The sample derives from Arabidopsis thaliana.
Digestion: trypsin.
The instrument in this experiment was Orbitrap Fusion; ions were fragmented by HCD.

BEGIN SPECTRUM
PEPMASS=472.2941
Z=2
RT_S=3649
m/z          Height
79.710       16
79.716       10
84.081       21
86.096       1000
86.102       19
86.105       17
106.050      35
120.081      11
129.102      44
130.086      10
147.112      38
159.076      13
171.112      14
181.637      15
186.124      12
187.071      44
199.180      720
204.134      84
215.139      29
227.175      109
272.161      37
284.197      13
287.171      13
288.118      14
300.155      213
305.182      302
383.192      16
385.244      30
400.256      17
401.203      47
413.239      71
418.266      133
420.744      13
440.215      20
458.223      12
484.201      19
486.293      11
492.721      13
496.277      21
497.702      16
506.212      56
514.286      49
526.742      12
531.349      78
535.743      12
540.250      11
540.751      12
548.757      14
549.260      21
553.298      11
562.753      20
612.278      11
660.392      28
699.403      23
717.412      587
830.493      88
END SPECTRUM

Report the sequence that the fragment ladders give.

The 2+ precursor ion, m/z 472.2941, has neutral mass 942.574 Da.

The y series goes from the C-terminus, and its starting value is water plus a proton (19.018):
y1 147.112: +128.094 = K
y2 204.134: +57.022 = G
y3 305.182: +101.048 = T
y4 418.266: +113.084 = L/I
y5 531.349: +113.083 = L/I
y6 660.392: +129.043 = E
y7 717.412: +57.020 = G
y8 830.493: +113.081 = L/I
How far from the last y ion to MH+? 113.09 = L/I

Reading the b ions from the N-terminus, with a proton (1.007) as the start:
b2 227.175: +226.168 = a mass that would fit L/I + L/I
b3 284.197: +57.022 = G
b4 413.239: +129.042 = E

The peptide matched here is LIGEIITGK; its mass is calculated as 942.575 Da. Note that the steps do not separate L from I.

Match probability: 99%
Explained peaks: 86.10 -> Imm-L/I, 199.18 -> a2, 717.41 -> y7, 305.18 -> y3, 300.16 -> int(IGE), 418.27 -> y4, 227.18 -> b2, 830.49 -> y8, 204.13 -> y2, 531.35 -> y5, 413.24 -> b4, 187.07 -> int(GE), 129.10 -> y1-H2O, 147.11 -> y1, 272.16 -> int(ITG), 385.24 -> a4, 215.14 -> int(IT), 660.39 -> y6, 699.40 -> y7-H2O, 84.08 -> Imm-K-NH3, 400.26 -> y4-H2O, 171.11 -> int(IG), 159.08 -> int(TG), 284.20 -> b3, 287.17 -> y3-H2O, 186.12 -> y2-H2O, 130.09 -> y1-NH3